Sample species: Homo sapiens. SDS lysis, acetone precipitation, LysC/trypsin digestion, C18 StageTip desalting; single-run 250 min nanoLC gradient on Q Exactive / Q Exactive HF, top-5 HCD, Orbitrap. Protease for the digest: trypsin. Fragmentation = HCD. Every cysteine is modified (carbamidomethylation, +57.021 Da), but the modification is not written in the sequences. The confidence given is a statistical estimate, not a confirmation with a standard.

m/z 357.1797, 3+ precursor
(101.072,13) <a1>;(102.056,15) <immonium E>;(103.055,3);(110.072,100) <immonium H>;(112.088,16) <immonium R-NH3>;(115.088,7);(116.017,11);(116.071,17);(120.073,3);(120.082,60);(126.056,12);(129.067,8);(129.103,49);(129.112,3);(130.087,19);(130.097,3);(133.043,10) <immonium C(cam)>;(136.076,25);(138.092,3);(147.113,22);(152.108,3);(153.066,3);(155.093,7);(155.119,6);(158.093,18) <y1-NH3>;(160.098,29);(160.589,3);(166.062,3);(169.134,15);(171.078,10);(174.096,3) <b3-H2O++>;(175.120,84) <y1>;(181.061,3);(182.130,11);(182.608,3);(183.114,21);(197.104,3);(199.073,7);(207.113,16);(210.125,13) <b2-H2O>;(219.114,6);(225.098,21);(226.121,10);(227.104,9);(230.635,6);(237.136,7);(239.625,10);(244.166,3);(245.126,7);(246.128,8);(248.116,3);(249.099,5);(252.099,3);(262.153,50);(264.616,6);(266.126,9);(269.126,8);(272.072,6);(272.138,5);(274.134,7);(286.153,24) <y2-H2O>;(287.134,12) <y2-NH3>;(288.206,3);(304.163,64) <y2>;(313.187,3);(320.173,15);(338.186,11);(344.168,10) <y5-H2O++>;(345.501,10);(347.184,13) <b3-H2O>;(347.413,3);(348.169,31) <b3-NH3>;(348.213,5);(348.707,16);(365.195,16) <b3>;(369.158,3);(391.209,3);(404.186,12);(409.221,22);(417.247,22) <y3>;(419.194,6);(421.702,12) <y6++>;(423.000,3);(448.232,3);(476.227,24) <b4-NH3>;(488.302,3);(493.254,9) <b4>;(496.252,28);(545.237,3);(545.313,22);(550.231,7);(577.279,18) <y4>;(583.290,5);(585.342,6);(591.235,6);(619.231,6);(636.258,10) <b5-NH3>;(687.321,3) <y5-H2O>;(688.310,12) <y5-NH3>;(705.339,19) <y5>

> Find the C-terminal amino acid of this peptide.
R (arginine).

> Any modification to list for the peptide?
No modifications to list.

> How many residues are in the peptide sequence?
Its length is 8 residues.

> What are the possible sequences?
#1 QVHQCIER, 99%

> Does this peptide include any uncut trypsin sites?
There are none.

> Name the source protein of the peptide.
Protein FAM136A (FAM136A, Q96C01), residues 49 to 56.

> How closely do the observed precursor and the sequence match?
We calculate m/z 357.1784, so the error is +3.6 ppm.

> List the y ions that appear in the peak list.
y1, y2, y3, y4, y5 and y6.